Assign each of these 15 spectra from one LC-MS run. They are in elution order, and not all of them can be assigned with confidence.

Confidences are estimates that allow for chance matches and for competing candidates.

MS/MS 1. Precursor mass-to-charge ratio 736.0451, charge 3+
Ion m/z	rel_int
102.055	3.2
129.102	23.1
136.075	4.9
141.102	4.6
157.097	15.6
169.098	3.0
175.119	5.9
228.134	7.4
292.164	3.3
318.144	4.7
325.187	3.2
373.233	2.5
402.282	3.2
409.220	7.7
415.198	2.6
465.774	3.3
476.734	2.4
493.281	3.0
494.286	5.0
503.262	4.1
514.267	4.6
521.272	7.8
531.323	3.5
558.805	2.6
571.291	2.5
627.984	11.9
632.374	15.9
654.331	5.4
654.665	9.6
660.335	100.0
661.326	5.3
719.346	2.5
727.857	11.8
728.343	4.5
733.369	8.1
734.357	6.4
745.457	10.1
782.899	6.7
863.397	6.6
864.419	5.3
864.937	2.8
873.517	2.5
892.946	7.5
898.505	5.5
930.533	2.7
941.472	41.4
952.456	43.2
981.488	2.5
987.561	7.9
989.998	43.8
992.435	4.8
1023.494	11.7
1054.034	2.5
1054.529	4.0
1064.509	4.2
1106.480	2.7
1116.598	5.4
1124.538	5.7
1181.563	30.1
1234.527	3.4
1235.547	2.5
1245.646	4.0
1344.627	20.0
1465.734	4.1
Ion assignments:
175.119 y1
402.282 y3
531.323 y4
632.374 y5
745.457 y6
373.233 y6^2
873.517 y7
930.533 y8
465.774 y8^2
987.561 y9
494.286 y9^2
1116.598 y10
558.805 y10^2
1245.646 y11
1465.734 y13
733.369 y13^2
782.899 y14^2
892.946 y16^2
941.472 y17^2
989.998 y18^2
660.335 y18^3
1054.034 y20^2
157.097 b2
228.134 b3
325.187 b4
981.488 y18-NH3^2
129.102 a2
141.102 int(AP-CO)
169.098 int(AP)
318.144 int(PGY)
415.198 int(PPGY)
514.267 int(PPGYV)
571.291 int(PPGYVG)
102.055 Imm-E
136.075 Imm-Y
1054.529 y20^2 M+1
ID: VGAPPGYVGYEEGGQLTEKVR (confidence 0.99)
Share of listed intensity explained: 62% | Protein: ATPase AAA-2 domain protein (Celly_2413, F0RHG4) | Organism: Cellulophaga lytica | Specificity: one end was not made by the enzyme

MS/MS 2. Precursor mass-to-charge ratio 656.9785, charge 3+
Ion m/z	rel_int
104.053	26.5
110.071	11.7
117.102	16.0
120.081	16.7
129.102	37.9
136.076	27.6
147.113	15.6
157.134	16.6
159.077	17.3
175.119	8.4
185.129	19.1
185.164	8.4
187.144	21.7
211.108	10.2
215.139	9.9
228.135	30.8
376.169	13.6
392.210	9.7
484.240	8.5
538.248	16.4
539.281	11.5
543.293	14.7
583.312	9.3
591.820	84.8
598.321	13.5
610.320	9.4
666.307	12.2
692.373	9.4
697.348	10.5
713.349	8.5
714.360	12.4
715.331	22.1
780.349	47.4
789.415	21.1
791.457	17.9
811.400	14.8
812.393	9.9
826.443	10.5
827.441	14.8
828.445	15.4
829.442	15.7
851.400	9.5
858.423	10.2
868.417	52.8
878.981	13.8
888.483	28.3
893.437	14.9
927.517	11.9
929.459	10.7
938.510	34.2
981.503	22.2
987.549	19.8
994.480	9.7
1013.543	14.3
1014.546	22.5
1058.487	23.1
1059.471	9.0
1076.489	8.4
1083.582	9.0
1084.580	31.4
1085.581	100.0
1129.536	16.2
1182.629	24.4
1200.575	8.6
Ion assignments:
175.119 y1
538.248 y4
666.307 y5
780.349 y6
893.437 y7
994.480 y8
715.331 b7
1076.489 b10
1058.487 b10-H2O
1059.471 b10-NH3
159.077 a2
104.053 Imm-M
136.076 Imm-Y
ID: DAN(deam)GKDLPYTINQTMMR (confidence 0.90)
Share of listed intensity explained: 20% | Protein: Putative aminopeptidase (Celly_0601, F0RAP3) | Organism: Cellulophaga lytica

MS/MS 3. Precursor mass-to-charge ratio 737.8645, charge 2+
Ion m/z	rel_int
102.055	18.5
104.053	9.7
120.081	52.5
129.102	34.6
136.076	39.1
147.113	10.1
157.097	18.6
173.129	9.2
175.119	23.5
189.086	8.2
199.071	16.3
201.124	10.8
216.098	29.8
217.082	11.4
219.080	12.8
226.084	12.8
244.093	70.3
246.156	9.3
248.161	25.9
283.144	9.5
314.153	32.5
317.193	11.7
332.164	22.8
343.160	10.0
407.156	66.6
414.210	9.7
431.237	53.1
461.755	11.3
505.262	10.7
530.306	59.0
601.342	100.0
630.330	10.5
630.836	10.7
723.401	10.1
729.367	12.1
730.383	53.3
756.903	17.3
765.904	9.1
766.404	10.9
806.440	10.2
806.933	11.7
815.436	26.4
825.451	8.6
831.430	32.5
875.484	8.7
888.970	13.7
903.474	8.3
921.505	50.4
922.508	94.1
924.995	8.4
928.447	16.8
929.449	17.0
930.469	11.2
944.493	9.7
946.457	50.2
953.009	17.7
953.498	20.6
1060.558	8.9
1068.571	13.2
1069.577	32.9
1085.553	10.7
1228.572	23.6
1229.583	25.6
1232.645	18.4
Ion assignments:
147.113 y1
723.401 y6
921.505 y8
1068.571 y9
244.093 b2
407.156 b3
129.102 y1-H2O
806.440 y7-H2O
226.084 b2-H2O
216.098 a2
102.055 Imm-E
120.081 Imm-F
136.076 Imm-Y
ID: NEYFPTATLQYK (confidence 0.75)

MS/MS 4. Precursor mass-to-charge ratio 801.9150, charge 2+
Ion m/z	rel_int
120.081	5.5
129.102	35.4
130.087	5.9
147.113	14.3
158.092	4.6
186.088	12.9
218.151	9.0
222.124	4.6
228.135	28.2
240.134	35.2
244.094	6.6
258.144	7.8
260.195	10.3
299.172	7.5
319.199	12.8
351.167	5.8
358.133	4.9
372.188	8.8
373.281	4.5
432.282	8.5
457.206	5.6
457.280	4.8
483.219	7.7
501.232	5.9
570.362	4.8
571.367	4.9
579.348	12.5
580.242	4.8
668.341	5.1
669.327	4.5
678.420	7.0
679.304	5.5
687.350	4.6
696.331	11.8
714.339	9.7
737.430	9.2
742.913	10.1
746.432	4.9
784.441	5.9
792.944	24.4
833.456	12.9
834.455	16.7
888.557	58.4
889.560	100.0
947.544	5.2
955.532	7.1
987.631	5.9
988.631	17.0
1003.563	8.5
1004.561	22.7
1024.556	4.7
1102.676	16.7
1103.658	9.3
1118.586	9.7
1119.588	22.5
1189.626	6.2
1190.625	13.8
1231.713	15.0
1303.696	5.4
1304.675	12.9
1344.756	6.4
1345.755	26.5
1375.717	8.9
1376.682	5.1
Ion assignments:
147.113 y1
260.195 y2
373.281 y3
834.455 y7
947.544 y8
1004.561 y9
1119.588 y10
1190.625 y11
1304.675 y12
1375.717 y13
228.135 b2
299.172 b3
129.102 y1-H2O
130.087 y1-NH3
ID: LNANADGLSN(deam)MQILK (confidence 0.40); or LNANADGLSNMQ(deam)ILK (confidence 0.15); or LNAN(deam)ADGLSNMQILK (confidence 0.10)
These differ only in where the modification sits.

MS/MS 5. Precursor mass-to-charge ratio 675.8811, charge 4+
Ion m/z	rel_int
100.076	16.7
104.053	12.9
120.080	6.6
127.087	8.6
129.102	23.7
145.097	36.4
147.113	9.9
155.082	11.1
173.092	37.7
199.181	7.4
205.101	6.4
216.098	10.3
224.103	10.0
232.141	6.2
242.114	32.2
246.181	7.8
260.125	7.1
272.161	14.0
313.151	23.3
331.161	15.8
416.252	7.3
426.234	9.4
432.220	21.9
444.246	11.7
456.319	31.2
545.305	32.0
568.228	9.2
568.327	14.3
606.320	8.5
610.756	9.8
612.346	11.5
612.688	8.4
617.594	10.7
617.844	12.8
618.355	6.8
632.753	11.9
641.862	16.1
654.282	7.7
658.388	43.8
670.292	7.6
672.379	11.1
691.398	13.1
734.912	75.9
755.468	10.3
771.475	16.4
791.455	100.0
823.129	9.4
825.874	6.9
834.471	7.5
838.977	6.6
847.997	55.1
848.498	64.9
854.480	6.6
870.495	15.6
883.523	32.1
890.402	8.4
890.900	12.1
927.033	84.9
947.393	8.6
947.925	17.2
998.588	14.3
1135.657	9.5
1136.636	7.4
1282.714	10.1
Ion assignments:
232.141 y2
432.220 y4
545.305 y5
658.388 y6
771.475 y7
838.977 y15^2
791.455 y21^3
216.098 b2
606.320 b16^3
1282.714 y12-NH3
641.862 y12-NH3^2
ID: NTIKPQVDKYTIN(deam)GKDIILLAEGR (confidence 0.75)

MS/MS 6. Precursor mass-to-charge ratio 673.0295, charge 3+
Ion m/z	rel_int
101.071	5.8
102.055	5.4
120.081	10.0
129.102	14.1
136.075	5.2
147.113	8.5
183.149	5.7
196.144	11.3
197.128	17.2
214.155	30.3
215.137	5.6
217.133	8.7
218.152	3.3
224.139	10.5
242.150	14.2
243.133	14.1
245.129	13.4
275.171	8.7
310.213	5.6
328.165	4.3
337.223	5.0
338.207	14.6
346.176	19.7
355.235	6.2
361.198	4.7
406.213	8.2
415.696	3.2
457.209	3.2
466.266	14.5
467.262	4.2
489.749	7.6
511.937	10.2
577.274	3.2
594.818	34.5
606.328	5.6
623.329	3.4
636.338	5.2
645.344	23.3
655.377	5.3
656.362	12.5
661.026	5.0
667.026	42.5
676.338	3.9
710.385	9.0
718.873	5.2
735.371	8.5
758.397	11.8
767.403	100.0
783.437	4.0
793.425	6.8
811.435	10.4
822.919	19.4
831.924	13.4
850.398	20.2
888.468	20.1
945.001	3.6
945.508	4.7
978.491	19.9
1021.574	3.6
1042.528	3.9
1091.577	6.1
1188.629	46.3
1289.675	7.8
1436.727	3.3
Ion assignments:
147.113 y1
218.152 y2
275.171 y3
406.213 y4
606.328 y6
735.371 y7
850.398 y8
978.491 y9
489.749 y9^2
1091.577 y10
1188.629 y11
594.818 y11^2
1289.675 y12
645.344 y12^2
718.873 y13^2
767.403 y14^2
831.924 y15^2
888.468 y16^2
945.001 y17^2
242.150 b2
355.235 b3
129.102 y1-H2O
636.338 y12-H2O^2
758.397 y14-H2O^2
822.919 y15-H2O^2
224.139 b2-H2O
337.223 b3-H2O
338.207 b3-NH3
466.266 b4-H2O
710.385 b6-H2O
811.435 b7-H2O
1021.574 b9-H2O
101.071 a1
214.155 a2
667.026 precursor-H2O^3
215.137 int(LE-CO)
217.133 int(PF-CO)
243.133 int(LE)
245.129 int(PF)
328.165 int(PFT-H2O)
346.176 int(PFT)
102.055 Imm-E
120.081 Imm-F
945.508 y17^2 M+1
ID: QLLEPFTPIKDESLMGAK (confidence 0.99)
Share of listed intensity explained: 84% | Protein: Aconitate hydratase A (Celly_0466, F0R9H9) | Organism: Cellulophaga lytica | Specificity: one end was not made by the enzyme

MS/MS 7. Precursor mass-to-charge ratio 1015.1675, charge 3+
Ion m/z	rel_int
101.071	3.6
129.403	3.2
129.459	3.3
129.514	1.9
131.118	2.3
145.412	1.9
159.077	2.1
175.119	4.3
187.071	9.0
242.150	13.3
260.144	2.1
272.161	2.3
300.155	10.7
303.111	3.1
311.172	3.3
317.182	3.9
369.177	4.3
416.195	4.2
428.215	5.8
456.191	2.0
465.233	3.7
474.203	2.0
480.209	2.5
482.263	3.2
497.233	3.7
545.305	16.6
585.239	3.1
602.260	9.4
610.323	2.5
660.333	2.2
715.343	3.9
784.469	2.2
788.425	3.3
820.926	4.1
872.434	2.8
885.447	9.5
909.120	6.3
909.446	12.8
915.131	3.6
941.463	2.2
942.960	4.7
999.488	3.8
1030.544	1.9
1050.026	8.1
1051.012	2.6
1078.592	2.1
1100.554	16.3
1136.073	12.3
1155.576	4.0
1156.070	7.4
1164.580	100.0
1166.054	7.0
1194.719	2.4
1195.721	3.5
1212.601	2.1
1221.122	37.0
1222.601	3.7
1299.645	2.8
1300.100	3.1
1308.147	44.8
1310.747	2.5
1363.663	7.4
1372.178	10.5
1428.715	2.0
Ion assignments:
175.119 y1
545.305 y5
660.333 y6
788.425 y7
820.926 y13^2
885.447 y14^2
942.960 y15^2
1050.026 y17^2
1100.554 y18^2
1136.073 y19^2
1164.580 y20^2
1221.122 y21^2
1308.147 y22^2
1372.178 y23^2
1428.715 y24^2
187.071 b2
300.155 b3
428.215 b4
602.260 b5
715.343 b6
1155.576 y20-H2O^2
1156.070 y20-NH3^2
1212.601 y21-NH3^2
1363.663 y23-NH3^2
585.239 b5-NH3
159.077 a2
272.161 a3
242.150 int(IQ)
303.111 int(QC[+71.0371])
416.195 int(IQC[+71.0371])
101.071 Imm-Q
ID: GEIQC[+71.0371]IGATTLDEYRQYIEKDGALER as its M+1 isotope (confidence 0.90)
Protein: ATPase AAA-2 domain protein (Celly_2413, F0RHG4) | Organism: Cellulophaga lytica

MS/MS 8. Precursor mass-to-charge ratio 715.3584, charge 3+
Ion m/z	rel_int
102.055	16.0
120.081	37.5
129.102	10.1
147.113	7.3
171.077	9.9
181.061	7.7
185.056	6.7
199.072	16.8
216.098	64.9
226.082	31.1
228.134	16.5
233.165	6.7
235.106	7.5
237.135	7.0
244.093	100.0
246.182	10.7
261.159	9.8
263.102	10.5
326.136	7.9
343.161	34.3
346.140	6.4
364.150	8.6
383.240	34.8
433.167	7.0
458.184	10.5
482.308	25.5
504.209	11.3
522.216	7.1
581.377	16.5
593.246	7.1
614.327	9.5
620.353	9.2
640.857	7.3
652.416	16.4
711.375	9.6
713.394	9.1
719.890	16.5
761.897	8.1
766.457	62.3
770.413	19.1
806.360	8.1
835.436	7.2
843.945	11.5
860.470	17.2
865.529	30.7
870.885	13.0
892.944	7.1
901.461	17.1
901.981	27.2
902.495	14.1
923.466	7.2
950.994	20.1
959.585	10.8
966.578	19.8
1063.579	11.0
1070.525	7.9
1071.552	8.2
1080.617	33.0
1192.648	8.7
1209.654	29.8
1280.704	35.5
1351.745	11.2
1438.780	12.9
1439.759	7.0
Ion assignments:
147.113 y1
246.182 y2
383.240 y3
482.308 y4
581.377 y5
652.416 y6
766.457 y7
865.529 y8
966.578 y9
1080.617 y10
1209.654 y11
1280.704 y12
640.857 y12^2
1351.745 y13
1438.780 y14
719.890 y14^2
770.413 y15^2
843.945 y16^2
901.461 y17^2
950.994 y18^2
244.093 b2
343.161 b3
458.184 b4
129.102 y1-H2O
1063.579 y10-NH3
1192.648 y11-NH3
711.375 y14-NH3^2
761.897 y15-NH3^2
835.436 y16-NH3^2
892.944 y17-NH3^2
226.082 b2-H2O
326.136 b3-NH3
216.098 a2
235.106 int(DF-CO)
237.135 int(VH)
263.102 int(DF)
346.140 int(DFT-H2O)
364.150 int(DFT)
102.055 Imm-E
120.081 Imm-F
ID: NEVDFTSAAENTVNAVVHVK (confidence 0.99)
Share of listed intensity explained: 77% | Protein: HtrA2 peptidase (Celly_0008, F0REQ1) | Organism: Cellulophaga lytica | Specificity: one end was not made by the enzyme

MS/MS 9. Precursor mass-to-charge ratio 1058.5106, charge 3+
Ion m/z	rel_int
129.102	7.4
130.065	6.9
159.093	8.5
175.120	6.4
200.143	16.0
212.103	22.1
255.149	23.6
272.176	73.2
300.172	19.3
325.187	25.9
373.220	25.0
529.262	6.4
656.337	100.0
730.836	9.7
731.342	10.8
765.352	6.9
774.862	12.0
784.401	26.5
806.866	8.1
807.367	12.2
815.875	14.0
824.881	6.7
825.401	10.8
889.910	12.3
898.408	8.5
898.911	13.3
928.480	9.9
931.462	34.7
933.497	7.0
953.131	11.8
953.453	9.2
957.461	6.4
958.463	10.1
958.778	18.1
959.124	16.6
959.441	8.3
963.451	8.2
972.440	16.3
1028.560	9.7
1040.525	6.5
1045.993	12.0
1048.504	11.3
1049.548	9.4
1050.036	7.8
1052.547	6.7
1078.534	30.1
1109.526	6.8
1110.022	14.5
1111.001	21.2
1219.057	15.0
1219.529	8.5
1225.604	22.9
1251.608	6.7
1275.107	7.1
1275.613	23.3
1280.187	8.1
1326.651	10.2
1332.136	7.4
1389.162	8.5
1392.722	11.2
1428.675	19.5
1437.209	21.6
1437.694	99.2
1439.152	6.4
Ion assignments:
175.120 y1
373.220 y3
656.337 y6
784.401 y7
931.462 y8
1078.534 y9
1225.604 y10
1326.651 y11
300.172 b2
272.176 a2
325.187 int(LPN)
159.093 Imm-W
ID: WLPNILTDHHEMGTNSTFFFQPGEPTR as its M+1 isotope (confidence 0.80); or WLPNILTDHHEMGTN(deam)STFFFQPGEPTR (confidence 0.10)
Either deamidation, or the instrument picked a heavier isotope.
Protein: Peptidase M14 carboxypeptidase A (Celly_0132, F0RG07) | Organism: Cellulophaga lytica

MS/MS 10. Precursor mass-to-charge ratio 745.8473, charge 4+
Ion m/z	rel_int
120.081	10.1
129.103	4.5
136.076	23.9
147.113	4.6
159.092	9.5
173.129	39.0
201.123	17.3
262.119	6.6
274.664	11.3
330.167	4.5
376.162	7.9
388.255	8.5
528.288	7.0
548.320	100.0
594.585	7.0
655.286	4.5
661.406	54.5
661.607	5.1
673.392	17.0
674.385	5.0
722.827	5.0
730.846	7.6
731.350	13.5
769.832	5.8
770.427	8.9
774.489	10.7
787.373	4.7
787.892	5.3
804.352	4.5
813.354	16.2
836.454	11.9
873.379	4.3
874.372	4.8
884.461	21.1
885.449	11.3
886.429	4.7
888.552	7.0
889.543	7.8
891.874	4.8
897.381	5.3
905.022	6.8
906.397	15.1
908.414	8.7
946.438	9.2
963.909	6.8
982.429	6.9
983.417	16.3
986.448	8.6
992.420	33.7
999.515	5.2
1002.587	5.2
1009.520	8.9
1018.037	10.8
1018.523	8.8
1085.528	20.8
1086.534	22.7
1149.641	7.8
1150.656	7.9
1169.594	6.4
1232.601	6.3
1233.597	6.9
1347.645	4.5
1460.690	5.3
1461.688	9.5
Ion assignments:
147.113 y1
388.255 y4
673.392 y7
836.454 y8
999.515 y9
769.832 y14^2
813.354 y15^2
906.397 y16^2
963.909 y17^2
992.420 y18^2
908.414 y24^3
528.288 b5
770.427 b7
884.461 b8
1169.594 b11
129.103 y1-H2O
804.352 y15-H2O^2
897.381 y16-H2O^2
983.417 y18-H2O^2
982.429 b18-H2O^2
136.076 Imm-Y
159.092 Imm-W
ID: GSLNRIENLGDWSADDLSYYGLDGAIK with a calcium ion in place of two protons (+37.947 Da); the site is not settled (confidence 0.90)
Protein: OmpA/MotB domain protein (Celly_1243, F0RGP2) | Organism: Cellulophaga lytica

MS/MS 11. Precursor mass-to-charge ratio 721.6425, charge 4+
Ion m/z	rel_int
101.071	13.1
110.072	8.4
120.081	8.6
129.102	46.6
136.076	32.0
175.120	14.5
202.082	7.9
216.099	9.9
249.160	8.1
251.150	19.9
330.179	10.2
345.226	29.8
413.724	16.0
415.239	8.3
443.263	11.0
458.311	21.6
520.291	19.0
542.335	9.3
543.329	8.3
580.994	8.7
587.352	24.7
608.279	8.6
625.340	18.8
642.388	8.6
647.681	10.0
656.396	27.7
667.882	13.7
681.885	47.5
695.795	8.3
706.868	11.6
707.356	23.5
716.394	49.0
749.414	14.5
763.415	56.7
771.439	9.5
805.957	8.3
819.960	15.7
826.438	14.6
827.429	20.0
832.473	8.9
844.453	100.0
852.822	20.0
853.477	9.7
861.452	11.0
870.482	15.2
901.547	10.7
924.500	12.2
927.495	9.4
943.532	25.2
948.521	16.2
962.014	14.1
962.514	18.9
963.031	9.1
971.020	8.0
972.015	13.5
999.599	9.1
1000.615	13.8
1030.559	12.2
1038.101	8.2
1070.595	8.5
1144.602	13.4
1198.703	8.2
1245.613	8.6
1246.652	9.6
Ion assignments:
175.120 y1
345.226 y3
458.311 y4
587.352 y5
716.394 y6
844.453 y7
943.532 y8
1030.559 y9
1144.602 y10
251.150 b2
608.279 b5
707.356 b6
948.521 b8
625.340 b11^2
681.885 b12^2
763.415 b13^2
819.960 b14^2
870.482 b15^2
927.495 b16^2
971.020 b17^2
647.681 b17^3
826.438 y7-H2O
827.429 y7-NH3
413.724 y7-H2O^2
962.014 b17-H2O^2
962.514 b17-NH3^2
202.082 int(NS)
216.099 int(TN)
415.239 int(LPFG)
101.071 Imm-Q
110.072 Imm-H
120.081 Imm-F
136.076 Imm-Y
ID: LHENNVKLPFGLYITNSVQEEIGLR (confidence 0.99)
Share of listed intensity explained: 65% | Protein: Cellulase (Celly_0304, F0RHN0) | Organism: Cellulophaga lytica | Specificity: one end was not made by the enzyme

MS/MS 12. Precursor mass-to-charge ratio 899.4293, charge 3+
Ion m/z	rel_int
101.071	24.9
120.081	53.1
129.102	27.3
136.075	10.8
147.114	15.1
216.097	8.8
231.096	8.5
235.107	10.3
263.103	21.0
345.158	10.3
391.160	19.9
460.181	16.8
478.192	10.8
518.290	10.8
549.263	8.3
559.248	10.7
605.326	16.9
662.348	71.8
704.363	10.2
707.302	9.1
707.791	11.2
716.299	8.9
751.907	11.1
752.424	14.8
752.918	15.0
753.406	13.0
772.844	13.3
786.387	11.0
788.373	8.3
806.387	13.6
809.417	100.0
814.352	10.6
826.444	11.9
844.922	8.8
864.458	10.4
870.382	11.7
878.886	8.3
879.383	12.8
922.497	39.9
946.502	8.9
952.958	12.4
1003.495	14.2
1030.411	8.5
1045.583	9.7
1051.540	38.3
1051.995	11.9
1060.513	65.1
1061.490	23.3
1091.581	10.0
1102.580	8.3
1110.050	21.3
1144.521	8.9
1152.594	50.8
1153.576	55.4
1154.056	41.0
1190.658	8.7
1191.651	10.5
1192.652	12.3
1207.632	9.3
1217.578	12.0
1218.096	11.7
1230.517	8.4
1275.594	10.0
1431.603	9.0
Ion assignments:
147.114 y1
518.290 y5
605.326 y6
662.348 y7
809.417 y8
922.497 y9
1051.540 y10
1152.594 y11
952.958 y18^2
1003.495 y19^2
1060.513 y20^2
1110.050 y21^2
1153.576 y22^2
1217.578 y23^2
263.103 b2
391.160 b3
478.192 b4
879.383 b8
1030.411 b9
1230.517 b11
1431.603 b13
129.102 y1-H2O
1051.995 y20-NH3^2
460.181 b4-H2O
559.248 b5-H2O
235.107 a2
216.097 int(QS)
231.096 int(TE)
101.071 Imm-Q
120.081 Imm-F
ID: FDQSVNTSEISSNLTEIFGSGTNVK + a sodium ion in place of a proton (+21.982 Da) (site open) (confidence 0.90)
Protein: Multifunctional fusion protein (secD, F0RGC4) | Organism: Cellulophaga lytica

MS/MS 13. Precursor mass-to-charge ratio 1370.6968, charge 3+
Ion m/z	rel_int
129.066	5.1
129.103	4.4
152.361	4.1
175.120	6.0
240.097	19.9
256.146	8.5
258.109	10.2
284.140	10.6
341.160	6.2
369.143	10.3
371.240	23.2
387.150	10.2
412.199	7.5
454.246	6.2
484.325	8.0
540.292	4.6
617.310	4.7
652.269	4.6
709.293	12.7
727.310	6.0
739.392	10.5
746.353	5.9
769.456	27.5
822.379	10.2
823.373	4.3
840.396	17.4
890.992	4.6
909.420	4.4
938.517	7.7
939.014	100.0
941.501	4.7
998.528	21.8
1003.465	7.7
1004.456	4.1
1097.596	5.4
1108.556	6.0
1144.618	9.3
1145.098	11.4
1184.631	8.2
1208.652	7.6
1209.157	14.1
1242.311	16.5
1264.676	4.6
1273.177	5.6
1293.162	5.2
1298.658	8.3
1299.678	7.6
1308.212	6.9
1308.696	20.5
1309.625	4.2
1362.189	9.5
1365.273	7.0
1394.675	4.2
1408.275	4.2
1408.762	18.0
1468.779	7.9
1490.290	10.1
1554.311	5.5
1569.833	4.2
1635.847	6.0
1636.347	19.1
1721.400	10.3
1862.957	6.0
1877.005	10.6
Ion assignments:
175.120 y1
371.240 y3
484.325 y4
769.456 y7
941.501 y9
998.528 y10
1097.596 y11
1184.631 y12
1298.658 y13
1468.779 y15
1569.833 y16
1877.005 y19
939.014 y19^2
1144.618 y22^2
1208.652 y23^2
1308.212 y25^2
1408.275 y27^2
1554.311 y29^2
1635.847 y30^2
258.109 b2
387.150 b3
727.310 b6
840.396 b7
1003.465 b8
540.292 y11-H2O^2
1299.678 y25-NH3^2
240.097 b2-H2O
369.143 b3-H2O
652.269 b5-H2O
709.293 b6-H2O
822.379 b7-H2O
823.373 b7-NH3
256.146 int(PW-CO)
284.140 int(PW)
341.160 int(PWG)
412.199 int(PWQ)
454.246 int(PWGL)
617.310 int(PWGLY)
746.353 int(PWGLYE)
1209.157 y23^2 M+1
1636.347 y30^2 M+1
ID: EQEPWGLYEYSIAQKPWQPPLTGLNSVGGN(deam)GVEIPVR (confidence 0.98)
Share of listed intensity explained: 72% | Protein: TonB-dependent receptor plug (Celly_2491, F0RI27) | Organism: Cellulophaga lytica

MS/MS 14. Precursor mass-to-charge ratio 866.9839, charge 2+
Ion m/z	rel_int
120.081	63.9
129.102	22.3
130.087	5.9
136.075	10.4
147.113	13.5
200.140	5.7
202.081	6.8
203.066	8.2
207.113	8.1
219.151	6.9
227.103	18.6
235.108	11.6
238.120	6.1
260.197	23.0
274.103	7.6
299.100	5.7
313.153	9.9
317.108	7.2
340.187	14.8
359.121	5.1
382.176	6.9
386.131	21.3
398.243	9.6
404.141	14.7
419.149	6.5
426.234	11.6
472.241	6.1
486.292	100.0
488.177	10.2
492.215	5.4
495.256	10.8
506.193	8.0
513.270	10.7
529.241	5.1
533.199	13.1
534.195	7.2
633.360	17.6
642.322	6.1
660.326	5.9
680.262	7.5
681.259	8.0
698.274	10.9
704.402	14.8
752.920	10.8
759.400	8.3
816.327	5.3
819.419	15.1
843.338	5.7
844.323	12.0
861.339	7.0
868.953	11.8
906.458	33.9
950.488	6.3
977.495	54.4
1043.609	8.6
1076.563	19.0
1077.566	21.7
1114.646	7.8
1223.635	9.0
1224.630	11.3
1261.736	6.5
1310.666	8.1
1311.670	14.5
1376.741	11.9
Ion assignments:
147.113 y1
1043.609 y9
1114.646 y10
1376.741 y12
752.920 y13^2
472.241 b4
129.102 y1-H2O
130.087 y1-NH3
340.187 b3-NH3
120.081 Imm-F
ID: DLKDFAEQLVNLTVK (confidence 0.85)
Share of listed intensity explained: 19% | Protein: Large ribosomal subunit protein bL12 (rplL, F0RA31) | Organism: Cellulophaga lytica | Specificity: one end was not made by the enzyme

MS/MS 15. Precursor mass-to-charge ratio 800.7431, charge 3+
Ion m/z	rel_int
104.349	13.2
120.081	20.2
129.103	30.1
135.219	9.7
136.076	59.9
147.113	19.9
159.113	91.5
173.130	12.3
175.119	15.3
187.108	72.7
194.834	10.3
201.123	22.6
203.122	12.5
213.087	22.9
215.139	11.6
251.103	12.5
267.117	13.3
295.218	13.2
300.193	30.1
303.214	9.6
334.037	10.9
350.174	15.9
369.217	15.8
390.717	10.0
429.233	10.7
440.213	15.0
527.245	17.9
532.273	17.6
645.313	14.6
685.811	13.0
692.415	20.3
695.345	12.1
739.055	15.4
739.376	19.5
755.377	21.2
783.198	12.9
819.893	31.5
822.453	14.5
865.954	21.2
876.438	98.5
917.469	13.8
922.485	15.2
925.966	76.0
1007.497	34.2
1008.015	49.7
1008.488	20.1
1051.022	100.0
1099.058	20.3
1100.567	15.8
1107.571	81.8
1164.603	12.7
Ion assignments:
175.119 y1
303.214 y2
692.415 y5
1164.603 y9
755.377 y12^2
819.893 y13^2
876.438 y14^2
925.966 y15^2
1007.497 y16^2
1051.022 y17^2
1107.571 y18^2
187.108 b2
300.193 b3
917.469 y15-NH3^2
1099.058 y18-NH3^2
369.217 b4-H2O
532.273 b5-H2O
159.113 a2
173.130 int(LS-CO)
201.123 int(LS)
251.103 int(SY)
350.174 int(SYV)
120.081 Imm-F
136.076 Imm-Y
ID: SVLSYVLENCKDDLEFLEKR (confidence 0.90)
Protein: Asparagine--tRNA ligase (asnS, F0RC22) | Organism: Cellulophaga lytica

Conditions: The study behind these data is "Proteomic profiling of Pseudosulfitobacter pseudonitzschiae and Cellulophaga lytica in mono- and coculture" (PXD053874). Species listed for the study: Cellulophaga lytica and Pseudosulfitobacter pseudonitzschiae. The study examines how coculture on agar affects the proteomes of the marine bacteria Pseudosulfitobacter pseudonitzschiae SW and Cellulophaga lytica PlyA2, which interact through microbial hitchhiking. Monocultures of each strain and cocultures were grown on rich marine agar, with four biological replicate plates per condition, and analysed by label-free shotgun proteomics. Cells harvested from RMAR agar plates, lysed in SDS/DTT buffer by sonication, digested using protein aggregation capture on microparticles; nano-LC (nLC1000) Orbitrap Exploris 480 data-dependent MS/MS, label-free quantification with MaxQuant. Experimental condition: material: cells from agar colonies; medium: RMAR agar (1.2% agar). Protease: trypsin. Acquisition: HCD on Orbitrap Exploris 480.